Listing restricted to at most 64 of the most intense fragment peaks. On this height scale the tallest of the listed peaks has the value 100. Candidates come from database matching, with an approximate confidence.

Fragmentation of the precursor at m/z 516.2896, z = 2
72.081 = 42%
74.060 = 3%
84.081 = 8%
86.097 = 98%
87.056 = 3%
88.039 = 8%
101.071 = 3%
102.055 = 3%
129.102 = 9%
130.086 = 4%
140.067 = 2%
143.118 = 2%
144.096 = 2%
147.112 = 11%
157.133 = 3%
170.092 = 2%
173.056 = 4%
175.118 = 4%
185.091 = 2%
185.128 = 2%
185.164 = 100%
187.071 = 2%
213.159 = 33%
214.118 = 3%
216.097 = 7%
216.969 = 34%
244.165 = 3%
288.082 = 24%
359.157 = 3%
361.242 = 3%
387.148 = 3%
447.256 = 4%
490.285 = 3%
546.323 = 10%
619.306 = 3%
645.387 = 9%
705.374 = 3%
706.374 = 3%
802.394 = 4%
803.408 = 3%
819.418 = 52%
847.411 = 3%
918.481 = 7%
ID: LVNNTETIK
Probability: 0.99
Competing matches: nothing close
Mods: none; Theoretical neutral mass: 1030.5659 Da; Precursor error: -1.2 ppm; Matched intensity: 74%; Source protein: P-type sodium-transporting ATPase4 (THAPSDRAFT_34487, B8C1L0); Residues: 242-250
Peaks accounted for: 72.081 [immonium V], 74.060 [immonium T], 84.081 [immonium K-NH3], 86.097 [immonium L/I], 87.056 [immonium N], 102.055 [immonium E], 129.102 [y1-H2O], 130.086 [y1-NH3], 147.112 [y1], 185.164 [a2], 213.159 [b2], 214.118 [VN internal], 216.097 [NT internal], 361.242 [y3], 490.285 [y4], 705.374 [y6], 802.394 [y7-NH3], 819.418 [y7], 918.481 [y8]

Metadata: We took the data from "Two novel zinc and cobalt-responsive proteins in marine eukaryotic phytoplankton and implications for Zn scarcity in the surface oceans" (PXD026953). The study asks how marine diatoms respond at the proteome level to scarce zinc and cobalt, and identifies two Zn/Co responsive proteins (ZCRP-A and ZCRP-B). In this dataset, Thalassiosira pseudonana cultures grown with added zinc (no cobalt) or with a range of added cobalt (no zinc) were analysed by label-free global proteomics. Experimental condition: organism: Thalassiosira pseudonana; strain: CCMP1335; material: whole cells; treatment: zinc added (no cobalt); time: log phase; medium: EDTA-buffered trace metal seawater medium. For digestion, trypsin was used. MS instrument: Q Exactive.